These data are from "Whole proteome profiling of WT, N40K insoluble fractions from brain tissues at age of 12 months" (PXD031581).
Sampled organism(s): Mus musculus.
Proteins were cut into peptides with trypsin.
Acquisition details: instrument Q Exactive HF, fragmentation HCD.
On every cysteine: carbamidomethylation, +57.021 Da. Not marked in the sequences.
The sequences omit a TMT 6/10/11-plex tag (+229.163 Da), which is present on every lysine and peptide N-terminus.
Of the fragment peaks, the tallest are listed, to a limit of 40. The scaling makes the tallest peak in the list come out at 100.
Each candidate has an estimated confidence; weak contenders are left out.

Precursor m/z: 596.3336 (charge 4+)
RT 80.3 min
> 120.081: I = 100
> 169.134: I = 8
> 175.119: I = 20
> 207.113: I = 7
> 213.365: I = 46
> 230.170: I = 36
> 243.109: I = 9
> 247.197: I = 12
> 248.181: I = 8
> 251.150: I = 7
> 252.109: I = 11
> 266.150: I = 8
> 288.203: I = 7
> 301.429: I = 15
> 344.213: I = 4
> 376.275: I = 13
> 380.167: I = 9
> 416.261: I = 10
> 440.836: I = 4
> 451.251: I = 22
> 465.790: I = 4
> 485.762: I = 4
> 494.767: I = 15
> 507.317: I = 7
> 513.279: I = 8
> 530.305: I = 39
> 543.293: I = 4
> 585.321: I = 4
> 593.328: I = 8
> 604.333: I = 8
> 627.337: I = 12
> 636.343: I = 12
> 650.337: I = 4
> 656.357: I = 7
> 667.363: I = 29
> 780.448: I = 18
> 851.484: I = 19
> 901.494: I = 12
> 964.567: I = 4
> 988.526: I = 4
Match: SREAIDSPVSFLALHNQIR
Assignment confidence: 99%
Close rivals: none close
Bonds covered: 12 of 18; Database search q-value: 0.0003; From protein: Regulator of nonsense transcripts 1 (Upf1, Q9EPU0); Residues: 554-572; Order not shown by the fragments: S1-D6, V9-S10
Peaks accounted for: 120.081 is imm(F); 175.119 is y1; 230.170 is whole tag; 243.109 is int NQ; 251.150 is int LH; 252.109 is int HN; 288.203 is y2; 380.167 is int HNQ; 416.261 is y3; 451.251 is b6²⁺; 485.762 is b7-H2O²⁺; 494.767 is b7²⁺; 513.279 is y4-NH3; 530.305 is y4; 543.293 is b8²⁺; 585.321 is b3-NH3; 627.337 is b10-H2O²⁺; 636.343 is b10²⁺; 650.337 is y5-NH3; 656.357 is b16³⁺; 667.363 is y5; 780.448 is y6; 851.484 is y7; 901.494 is b6; 964.567 is y8; 988.526 is b7